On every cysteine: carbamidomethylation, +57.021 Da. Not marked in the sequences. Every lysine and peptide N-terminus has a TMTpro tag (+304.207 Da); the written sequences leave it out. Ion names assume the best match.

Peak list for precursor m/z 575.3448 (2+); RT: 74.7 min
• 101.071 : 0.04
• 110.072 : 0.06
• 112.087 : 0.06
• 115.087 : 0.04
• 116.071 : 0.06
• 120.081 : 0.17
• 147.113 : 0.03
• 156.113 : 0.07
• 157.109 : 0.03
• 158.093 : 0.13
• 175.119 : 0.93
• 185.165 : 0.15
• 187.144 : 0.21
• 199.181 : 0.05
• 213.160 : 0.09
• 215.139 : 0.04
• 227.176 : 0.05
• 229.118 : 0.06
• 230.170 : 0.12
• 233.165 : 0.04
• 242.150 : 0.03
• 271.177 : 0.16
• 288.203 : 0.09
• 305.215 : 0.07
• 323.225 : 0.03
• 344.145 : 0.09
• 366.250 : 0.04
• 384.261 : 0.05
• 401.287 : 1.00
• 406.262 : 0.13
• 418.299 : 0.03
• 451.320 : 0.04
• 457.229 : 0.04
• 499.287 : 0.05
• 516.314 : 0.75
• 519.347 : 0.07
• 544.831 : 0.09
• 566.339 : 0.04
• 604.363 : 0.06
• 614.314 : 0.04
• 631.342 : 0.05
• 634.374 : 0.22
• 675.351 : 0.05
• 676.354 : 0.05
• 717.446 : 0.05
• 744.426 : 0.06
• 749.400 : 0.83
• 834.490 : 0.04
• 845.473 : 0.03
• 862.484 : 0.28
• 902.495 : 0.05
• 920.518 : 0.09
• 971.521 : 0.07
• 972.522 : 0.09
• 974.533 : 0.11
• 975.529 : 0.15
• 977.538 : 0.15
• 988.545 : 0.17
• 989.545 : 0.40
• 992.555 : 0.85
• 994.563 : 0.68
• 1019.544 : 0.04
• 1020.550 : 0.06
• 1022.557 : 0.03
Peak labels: 401.287 = y3, 175.119 = y1, 749.400 = b4, 516.314 = y4, 862.484 = b5, 634.374 = b3, 271.177 = y2-NH3, 158.093 = y1-NH3, 406.262 = b1, 344.145 = int(IDD), 288.203 = y2, 519.347 = b2, 305.215 = cleaved tag, 112.087 = imm(R-NH3), 744.426 = y6, 229.118 = int(ID), 199.181 = int(LL-CO), 499.287 = y4-NH3, 227.176 = int(LL), 631.342 = y5, 384.261 = y3-NH3, 614.314 = y5-NH3, 457.229 = int(IDDL), 834.490 = a5, 566.339 = p-H2O²⁺, 157.109 = y1-H2O
Peptide: TIDDLLR, probability 99%
Formula: C44[13C]7H89N11[15N]2O16 | Monoisotopic mass: 1148.6726 Da | Explained intensity: 54% | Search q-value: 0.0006 | Source protein: E3 ubiquitin-protein ligase RAD18 (RAD18, Q9NS91) | Protein positions: 18-24 | Measured neutral mass: 1148.675 Da

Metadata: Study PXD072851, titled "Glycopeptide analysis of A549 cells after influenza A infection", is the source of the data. Conditions of this sample: organism: Homo sapiens; influenza A virus; strain: A549; material: cells; fraction: F14. Protease for the digest: trypsin. Dissociation method: HCD.